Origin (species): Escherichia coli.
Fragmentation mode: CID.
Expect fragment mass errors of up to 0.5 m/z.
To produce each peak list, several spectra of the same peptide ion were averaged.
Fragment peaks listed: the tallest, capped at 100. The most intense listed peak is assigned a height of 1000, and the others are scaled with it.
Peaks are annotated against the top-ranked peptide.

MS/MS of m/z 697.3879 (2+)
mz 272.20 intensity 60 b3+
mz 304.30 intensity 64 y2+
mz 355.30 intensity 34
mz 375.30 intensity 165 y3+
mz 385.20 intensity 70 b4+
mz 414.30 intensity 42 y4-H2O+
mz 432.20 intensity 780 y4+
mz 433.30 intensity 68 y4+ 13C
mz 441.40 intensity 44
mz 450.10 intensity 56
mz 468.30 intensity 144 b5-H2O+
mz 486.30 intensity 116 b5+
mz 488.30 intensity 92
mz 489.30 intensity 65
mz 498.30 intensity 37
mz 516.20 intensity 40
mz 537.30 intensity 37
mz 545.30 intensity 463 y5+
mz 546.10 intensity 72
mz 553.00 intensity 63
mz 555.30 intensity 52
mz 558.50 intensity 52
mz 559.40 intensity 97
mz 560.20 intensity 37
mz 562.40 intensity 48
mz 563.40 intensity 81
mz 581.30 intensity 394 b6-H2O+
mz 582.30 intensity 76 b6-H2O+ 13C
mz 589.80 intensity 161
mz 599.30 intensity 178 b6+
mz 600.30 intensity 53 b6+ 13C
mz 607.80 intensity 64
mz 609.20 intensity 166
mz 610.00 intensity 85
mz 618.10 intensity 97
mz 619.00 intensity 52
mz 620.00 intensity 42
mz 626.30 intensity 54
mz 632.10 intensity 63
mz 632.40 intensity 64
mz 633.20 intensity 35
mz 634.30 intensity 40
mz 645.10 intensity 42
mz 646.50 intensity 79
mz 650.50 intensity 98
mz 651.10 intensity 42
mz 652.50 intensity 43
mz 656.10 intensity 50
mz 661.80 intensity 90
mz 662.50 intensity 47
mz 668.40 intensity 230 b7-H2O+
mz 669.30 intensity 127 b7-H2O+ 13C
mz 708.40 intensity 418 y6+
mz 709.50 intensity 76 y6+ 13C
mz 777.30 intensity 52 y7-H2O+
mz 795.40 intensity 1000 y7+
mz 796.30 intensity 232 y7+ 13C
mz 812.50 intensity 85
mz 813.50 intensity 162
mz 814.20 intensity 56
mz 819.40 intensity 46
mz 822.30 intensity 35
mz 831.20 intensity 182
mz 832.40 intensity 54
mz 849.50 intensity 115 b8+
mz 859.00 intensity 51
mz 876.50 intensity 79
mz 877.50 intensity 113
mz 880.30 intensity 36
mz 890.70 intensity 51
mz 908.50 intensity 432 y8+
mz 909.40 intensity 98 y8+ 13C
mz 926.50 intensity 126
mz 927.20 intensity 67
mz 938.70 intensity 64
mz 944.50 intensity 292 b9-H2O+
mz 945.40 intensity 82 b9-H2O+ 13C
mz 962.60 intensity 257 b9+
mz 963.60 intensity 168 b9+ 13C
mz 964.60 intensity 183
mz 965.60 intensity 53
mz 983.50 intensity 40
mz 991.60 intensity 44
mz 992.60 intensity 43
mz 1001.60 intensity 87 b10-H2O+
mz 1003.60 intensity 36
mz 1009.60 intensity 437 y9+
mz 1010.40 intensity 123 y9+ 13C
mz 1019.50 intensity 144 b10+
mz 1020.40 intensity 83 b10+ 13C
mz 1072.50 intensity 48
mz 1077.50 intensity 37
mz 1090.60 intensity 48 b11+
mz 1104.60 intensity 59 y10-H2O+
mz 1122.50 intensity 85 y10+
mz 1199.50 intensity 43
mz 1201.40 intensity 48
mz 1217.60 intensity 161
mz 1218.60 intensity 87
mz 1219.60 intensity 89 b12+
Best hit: SALLTLSYLGAER (99%)
Mods: none
Formula: C62H104N16O20
Explained intensity: 63%
Backbone bonds with an ion: 10 of 12
Stretches of unproven order: S1-L3